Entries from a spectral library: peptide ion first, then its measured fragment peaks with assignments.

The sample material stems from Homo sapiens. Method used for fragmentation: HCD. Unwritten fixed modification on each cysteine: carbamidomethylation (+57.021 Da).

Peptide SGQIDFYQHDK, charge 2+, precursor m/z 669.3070
BEGIN PEAKS
110.071[2.4] (H immonium)
117.066[2.6] (a2)
120.081[4.1] (F immonium)
129.065[4.2]
129.102[3.4] (y1-H2O)
130.086[2.4] (y1-NH3)
136.075[3.3] (Y immonium)
140.741[2.4]
145.060[21.3] (b2)
147.113[5.8] (y1)
160.547[2.4]
162.087[14.2]
167.055[5.7]
186.086[14.6] (internal-GQ)
195.203[2.9]
201.123[3.2]
208.014[3.0]
225.042[3.5]
225.124[4.8]
226.911[3.4]
238.082[3.8]
239.094[5.1]
253.092[6.2] (internal-HD)
255.106[4.2] (b3-H2O)
256.094[3.4] (b3-NH3)
262.139[8.6] (y2)
273.118[72.8] (b3)
284.006[3.7]
299.063[4.2]
313.024[4.0]
355.068[17.6]
357.067[5.5]
357.170[3.9]
359.027[34.1]
361.025[29.0]
365.295[3.5]
386.202[8.9] (b4)
399.198[40.8] (y3)
429.085[4.2]
431.088[4.7]
440.225[4.9]
476.694[4.5]
510.232[6.3] (y4-NH3)
527.256[5.9] (y4)
540.954[12.9]
588.274[15.7] (y9-H2O^2+)
588.770[18.7] (y9-NH3^2+)
625.792[8.1] (y10^2+)
660.807[5.0]
690.320[28.1] (y5)
691.298[5.3]
837.381[36.6] (y6)
952.411[100.0] (y7)
1065.495[58.9] (y8)
END PEAKS
How sure: firm, 99%

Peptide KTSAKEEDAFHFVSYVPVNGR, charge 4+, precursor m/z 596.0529
BEGIN PEAKS
110.072[9.4] (H immonium)
120.081[11.2] (F immonium)
129.102[14.5]
136.076[14.1] (Y immonium)
147.113[1.5]
158.093[1.6] (y1-NH3)
169.134[10.5] (internal-VP-CO)
175.119[8.3] (y1)
187.144[1.4]
197.128[5.4] (internal-VP)
215.139[2.7]
230.150[1.4] (b2)
242.149[1.7]
269.123[1.5]
271.656[21.2] (y5^2+)
285.010[2.9]
285.134[3.7] (internal-FH)
287.007[1.7]
311.173[1.5] (internal-PVN)
312.130[1.3]
329.156[4.3] (y3-NH3)
346.183[17.4] (y3)
355.070[4.3]
357.068[10.1]
358.209[5.9]
445.252[14.4] (y4)
473.284[5.2]
520.591[1.6]
524.299[1.4]
525.281[4.7] (y5-NH3)
542.305[100.0] (y5)
586.370[6.5]
600.287[3.1]
608.801[1.4]
609.307[2.5]
613.797[2.5] (b11-H2O^2+)
614.291[1.4] (b11-NH3^2+)
622.800[9.6] (b11^2+)
641.374[3.9] (y6)
681.337[1.4]
682.336[1.7]
696.336[5.7] (b12^2+)
696.831[6.0]
716.832[1.4]
717.335[1.4]
720.393[3.0]
730.329[2.6]
745.873[4.9] (b13^2+)
771.870[1.6]
772.376[3.4]
780.375[9.2] (b14-H2O^2+)
786.485[1.4]
789.382[4.4] (b14^2+)
789.877[5.5] (b14^2+ 13C)
804.438[2.9] (y7)
853.408[2.7]
861.908[3.6] (b15-H2O^2+)
862.417[5.2] (b15-H2O^2+ 13C)
870.913[2.6] (b15^2+)
871.424[4.0] (b8-H2O)
891.470[7.5] (y8)
934.400[2.9]
1023.440[1.4]
1107.531[2.6] (b10)
END PEAKS
How sure: firm, 99%

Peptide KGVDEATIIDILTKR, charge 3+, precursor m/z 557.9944
BEGIN PEAKS
101.071[9.5]
102.055[12.0] (E immonium)
104.053[10.6]
110.071[25.1]
120.081[58.2]
127.087[5.6]
129.102[100.0]
130.065[7.0]
136.075[25.8]
141.102[12.9]
143.118[7.7]
148.060[6.0]
155.081[9.3]
157.133[9.0]
159.091[15.8]
171.113[8.4]
171.149[6.8]
173.128[11.8]
175.119[42.9] (y1)
183.148[7.5]
186.123[6.6] (b2)
187.144[6.9] (internal-TI-CO)
199.180[10.0]
201.123[24.4] (internal-ID-CO)
215.139[10.1] (internal-TI)
228.134[6.4]
229.118[17.6] (internal-ID)
229.153[10.2]
242.149[11.9]
259.176[7.8] (y4^2+)
263.138[6.7]
272.176[8.4]
303.213[6.4] (y2)
315.717[19.2] (y5^2+)
318.181[6.4]
342.208[5.9]
373.231[10.4] (y6^2+)
400.217[6.9] (b4)
404.261[37.2] (y3)
429.774[11.3] (y7^2+)
517.344[57.1] (y4)
531.329[6.1]
552.319[14.1] (precursor-NH3^3+)
554.311[7.5]
567.330[12.1]
567.581[9.9]
590.300[7.6]
600.296[14.9] (b6)
630.429[35.5] (y5)
683.334[26.0] (b7-H2O)
687.371[28.8]
701.344[48.1] (b7)
719.403[5.6]
736.869[5.6]
745.455[94.0] (y6)
772.437[11.7] (y14^2+)
780.410[9.0]
786.426[7.4]
796.415[14.3] (b8-H2O)
814.427[55.0] (b8)
858.540[41.4] (y7)
927.503[5.6]
971.629[5.7] (y8)
1042.543[20.8] (b10)
END PEAKS
How sure: firm, 99%

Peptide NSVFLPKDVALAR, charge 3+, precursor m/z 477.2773
BEGIN PEAKS
102.055[8.6]
110.071[15.9]
118.086[15.5]
120.081[38.3] (F immonium)
129.066[5.1]
129.102[35.2]
136.075[6.7]
147.112[4.2]
157.060[8.7]
159.112[7.9]
166.061[5.5]
169.133[4.1]
174.087[15.2] (a2)
175.119[9.4] (y1)
183.112[4.2]
183.149[4.9]
187.107[6.8]
199.180[85.2]
202.082[13.3] (b2)
215.138[6.3]
217.136[5.4]
219.149[9.5]
226.154[13.1]
227.175[98.7]
229.115[4.0]
233.165[14.6]
234.123[4.5]
239.102[7.2]
246.156[4.7] (y2)
247.143[12.1]
251.149[15.7]
256.128[4.9]
261.160[4.8]
265.154[6.0]
283.139[6.4] (b3-H2O)
284.123[15.0] (b3-NH3)
301.152[6.1] (b3)
307.678[19.0]
331.233[6.4]
334.175[5.7] (internal-SVF)
340.258[4.5]
341.182[4.6] (internal-PKD)
359.239[11.1] (y3)
364.220[8.1]
369.211[4.3]
386.737[7.1] (y7^2+)
397.207[13.3]
430.277[15.4] (y4)
435.263[56.2] (y8^2+)
440.249[6.9] (internal-PKDV)
468.244[9.3]
491.805[11.8] (y9^2+)
517.299[8.2]
529.345[11.5] (y5)
554.320[4.7]
565.340[15.4] (y10^2+)
614.349[100.0]
614.873[5.2] (y11^2+)
644.371[23.1] (y6)
663.385[4.4]
727.433[43.6]
772.466[7.3] (y7)
840.516[4.4]
869.519[36.0] (y8)
END PEAKS
How sure: firm, 99%